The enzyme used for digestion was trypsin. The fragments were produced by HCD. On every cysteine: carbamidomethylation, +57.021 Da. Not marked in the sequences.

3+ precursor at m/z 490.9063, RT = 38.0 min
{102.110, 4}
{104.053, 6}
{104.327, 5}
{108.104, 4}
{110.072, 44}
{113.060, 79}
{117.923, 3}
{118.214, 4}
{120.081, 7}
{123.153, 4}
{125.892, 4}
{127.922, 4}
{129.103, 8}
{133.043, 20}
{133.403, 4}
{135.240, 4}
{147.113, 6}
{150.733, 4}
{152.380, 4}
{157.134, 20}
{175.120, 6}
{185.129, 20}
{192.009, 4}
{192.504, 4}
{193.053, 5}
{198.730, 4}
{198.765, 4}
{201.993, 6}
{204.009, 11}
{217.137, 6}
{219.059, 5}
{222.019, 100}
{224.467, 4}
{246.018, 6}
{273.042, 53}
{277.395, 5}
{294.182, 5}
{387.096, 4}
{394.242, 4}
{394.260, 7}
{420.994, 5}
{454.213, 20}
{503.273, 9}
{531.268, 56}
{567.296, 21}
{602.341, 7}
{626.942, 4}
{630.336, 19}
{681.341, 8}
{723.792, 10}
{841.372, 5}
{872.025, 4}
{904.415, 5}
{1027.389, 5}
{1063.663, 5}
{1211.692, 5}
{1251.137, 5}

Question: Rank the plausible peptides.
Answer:
#1 NRPYVCNICFK | 99%

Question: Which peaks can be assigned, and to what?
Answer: Imm-F = 120.081; y1-H2O = 129.103; Imm-C(cam) = 133.043; y1 = 147.113; y2 = 294.182; y3 = 454.213; a4 = 503.273; b4 = 531.268; y4 = 567.296; a5 = 602.341; b5 = 630.336; y5 = 681.341; y6 = 841.372; b7 = 904.415